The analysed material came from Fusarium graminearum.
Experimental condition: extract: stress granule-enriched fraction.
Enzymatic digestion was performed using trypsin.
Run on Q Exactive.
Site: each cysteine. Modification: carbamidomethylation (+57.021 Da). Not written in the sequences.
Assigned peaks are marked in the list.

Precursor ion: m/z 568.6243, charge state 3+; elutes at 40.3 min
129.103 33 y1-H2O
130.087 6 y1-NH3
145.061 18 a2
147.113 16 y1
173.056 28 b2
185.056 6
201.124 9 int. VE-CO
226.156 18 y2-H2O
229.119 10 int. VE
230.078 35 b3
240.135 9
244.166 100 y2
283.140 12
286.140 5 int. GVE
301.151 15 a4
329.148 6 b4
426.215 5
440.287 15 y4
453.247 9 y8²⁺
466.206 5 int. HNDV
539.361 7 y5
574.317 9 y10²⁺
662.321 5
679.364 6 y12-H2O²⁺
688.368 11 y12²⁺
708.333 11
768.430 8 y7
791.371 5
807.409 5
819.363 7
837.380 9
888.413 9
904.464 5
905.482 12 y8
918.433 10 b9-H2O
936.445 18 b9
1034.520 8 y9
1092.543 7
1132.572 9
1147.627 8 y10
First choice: N(+0.98)GGVEVLEHNDVPVPK [98%]
PTMs: deamidation on N1 | Molecular formula: C74H118N20O26 | Error: -0.9 ppm | Matched intensity: 80% | Bond coverage: 11 of 15 | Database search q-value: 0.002 | Order not shown by the fragments: N1-G2, E5-V6, N10-D11, P13-V14